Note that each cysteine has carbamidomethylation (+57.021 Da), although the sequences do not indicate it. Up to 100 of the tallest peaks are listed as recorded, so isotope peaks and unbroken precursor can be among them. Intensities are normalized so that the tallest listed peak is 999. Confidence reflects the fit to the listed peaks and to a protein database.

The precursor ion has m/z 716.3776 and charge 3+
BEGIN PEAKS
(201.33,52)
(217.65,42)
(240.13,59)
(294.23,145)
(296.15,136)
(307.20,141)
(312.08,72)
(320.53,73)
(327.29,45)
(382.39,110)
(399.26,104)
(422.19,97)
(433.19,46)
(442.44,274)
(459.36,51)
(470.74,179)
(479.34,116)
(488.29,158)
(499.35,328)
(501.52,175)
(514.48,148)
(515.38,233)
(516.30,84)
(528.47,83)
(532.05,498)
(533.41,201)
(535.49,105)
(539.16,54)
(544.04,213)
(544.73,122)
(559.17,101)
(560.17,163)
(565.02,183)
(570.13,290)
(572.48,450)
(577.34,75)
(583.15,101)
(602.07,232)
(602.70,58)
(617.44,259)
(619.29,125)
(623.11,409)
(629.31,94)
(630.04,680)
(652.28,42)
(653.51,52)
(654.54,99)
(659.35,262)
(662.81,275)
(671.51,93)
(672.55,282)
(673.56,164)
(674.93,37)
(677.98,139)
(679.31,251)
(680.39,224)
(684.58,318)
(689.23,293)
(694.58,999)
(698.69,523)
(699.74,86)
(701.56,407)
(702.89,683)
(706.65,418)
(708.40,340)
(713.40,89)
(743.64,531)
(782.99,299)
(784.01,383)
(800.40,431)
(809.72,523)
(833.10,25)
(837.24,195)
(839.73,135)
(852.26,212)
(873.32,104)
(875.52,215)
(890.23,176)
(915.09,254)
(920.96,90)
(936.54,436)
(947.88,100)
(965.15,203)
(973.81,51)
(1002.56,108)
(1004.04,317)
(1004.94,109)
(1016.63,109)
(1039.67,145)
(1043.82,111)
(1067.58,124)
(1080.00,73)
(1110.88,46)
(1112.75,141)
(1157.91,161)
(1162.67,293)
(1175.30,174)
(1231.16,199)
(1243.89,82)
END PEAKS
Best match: not identified
Observed mass: 2146.111 Da

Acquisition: Sample source (organism): Mus musculus. Sample conditions: strain: 4T1; material: extracellular vesicles; treatment: vehicle (cremophor); time: 72 h; medium: EV-depleted medium with 5% FBS. The spectra were recorded on LTQ Orbitrap Elite. Fragment tolerance: 0.5 m/z.